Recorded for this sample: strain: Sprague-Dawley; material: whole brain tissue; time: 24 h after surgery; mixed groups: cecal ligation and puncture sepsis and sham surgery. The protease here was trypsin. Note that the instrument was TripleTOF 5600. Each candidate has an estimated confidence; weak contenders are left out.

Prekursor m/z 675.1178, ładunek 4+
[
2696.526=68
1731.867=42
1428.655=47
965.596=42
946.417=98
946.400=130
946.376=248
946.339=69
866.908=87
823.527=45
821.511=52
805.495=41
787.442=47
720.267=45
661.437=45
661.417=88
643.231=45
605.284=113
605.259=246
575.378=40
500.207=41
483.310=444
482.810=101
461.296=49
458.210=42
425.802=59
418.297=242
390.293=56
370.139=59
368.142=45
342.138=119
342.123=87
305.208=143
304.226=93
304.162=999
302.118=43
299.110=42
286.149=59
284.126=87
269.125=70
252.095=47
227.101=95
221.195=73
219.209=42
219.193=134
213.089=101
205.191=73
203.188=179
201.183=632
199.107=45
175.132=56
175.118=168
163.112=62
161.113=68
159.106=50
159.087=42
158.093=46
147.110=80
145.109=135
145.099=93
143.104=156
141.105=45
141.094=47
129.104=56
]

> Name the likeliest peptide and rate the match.
[iTRAQ8plex]-IK[iTRAQ8plex]DPDAAK[iTRAQ8plex]PEDWDER
Posterior probability: 99%
Alternative assignments: n/a

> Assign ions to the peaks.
[(175.118, "y1 +R"), (304.162, "y2 +E"), (605.259, "y4 +WD"), (946.400, "y7 +PED"), (418.297, "b1 +[iTRAQ8plex]-I"), (425.802, "b2++ +K[iTRAQ8plex]"), (483.310, "b3++ +D"), (158.093, "y1-NH3"), (286.149, "y2-H2O"), (284.126, "internal-PDA")]

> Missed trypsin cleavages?
1: after K2.

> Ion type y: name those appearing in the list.
y1, y2, y4 and y7.

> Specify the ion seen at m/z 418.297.
At m/z 418.297 the ion is b1, which denotes the first residue (I), charge 1+.

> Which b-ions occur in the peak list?
b1, b2 and b3.